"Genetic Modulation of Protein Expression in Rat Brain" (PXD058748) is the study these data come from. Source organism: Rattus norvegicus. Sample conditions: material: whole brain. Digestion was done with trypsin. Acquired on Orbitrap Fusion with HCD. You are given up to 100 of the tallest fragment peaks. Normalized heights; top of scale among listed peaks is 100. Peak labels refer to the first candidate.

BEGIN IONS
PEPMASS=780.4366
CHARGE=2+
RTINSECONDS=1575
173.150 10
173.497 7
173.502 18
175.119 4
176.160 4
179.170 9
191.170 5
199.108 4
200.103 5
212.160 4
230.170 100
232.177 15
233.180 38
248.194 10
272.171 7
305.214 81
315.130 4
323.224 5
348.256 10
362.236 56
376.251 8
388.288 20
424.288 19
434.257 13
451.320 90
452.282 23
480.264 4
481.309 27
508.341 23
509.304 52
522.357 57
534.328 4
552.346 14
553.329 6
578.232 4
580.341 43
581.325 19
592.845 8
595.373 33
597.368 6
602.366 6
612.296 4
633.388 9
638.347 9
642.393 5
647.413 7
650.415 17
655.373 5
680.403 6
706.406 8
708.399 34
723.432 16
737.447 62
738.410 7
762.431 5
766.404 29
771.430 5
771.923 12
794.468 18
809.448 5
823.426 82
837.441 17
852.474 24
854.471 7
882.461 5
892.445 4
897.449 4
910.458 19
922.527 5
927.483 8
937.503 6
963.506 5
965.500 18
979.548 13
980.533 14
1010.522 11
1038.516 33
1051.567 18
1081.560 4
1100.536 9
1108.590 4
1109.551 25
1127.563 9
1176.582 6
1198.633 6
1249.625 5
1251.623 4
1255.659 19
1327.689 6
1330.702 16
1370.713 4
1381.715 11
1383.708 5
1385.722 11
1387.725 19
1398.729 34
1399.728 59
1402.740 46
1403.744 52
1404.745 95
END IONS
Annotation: 451.320: y(1) +K[+304.2071]; 522.357: y(2) +A; 650.415: y(3) +Q; 737.447: y(4) +S; 852.474: y(5) +D; 980.533: y(6) +Q; 1051.567: y(7) +A; 1198.633: y(8) +F; 362.236: b(1) +[+304.2071]-G; 509.304: b(2) +F; 580.341: b(3) +A; 708.399: b(4) +Q; 823.426: b(5) +D; 910.458: b(6) +S; 1038.516: b(7) +Q; 1109.551: b(8) +A; 633.388: y(3)-NH3; 963.506: y(6)-NH3; 892.445: b(6)-H2O; 481.309: a(2); 552.346: a(3); 680.403: a(4); 882.461: a(6); 1010.522: a(7); 1081.560: a(8); 771.430: parent-H2O++; 771.923: parent-NH3++; 315.130: int. AQD; 305.214: whole tag
Proposed peptide: [+304.2071]-GFAQDSQAK[+304.2071] (prob. 99%)
Formula: C56[13C]14H112N14[15N]4O21
Theoretical neutral mass: 1558.8601 Da
Mass error: -0.9 ppm
Intensity explained: 44%
Bonds covered: 8 of 8
From protein: C2 calcium-dependent domain containing 4C (C2cd4c, A0ABK0LDH7)
Taxon: Rattus norvegicus
Precursor neutral mass: 1558.859 Da
Residues the ladder does not order: none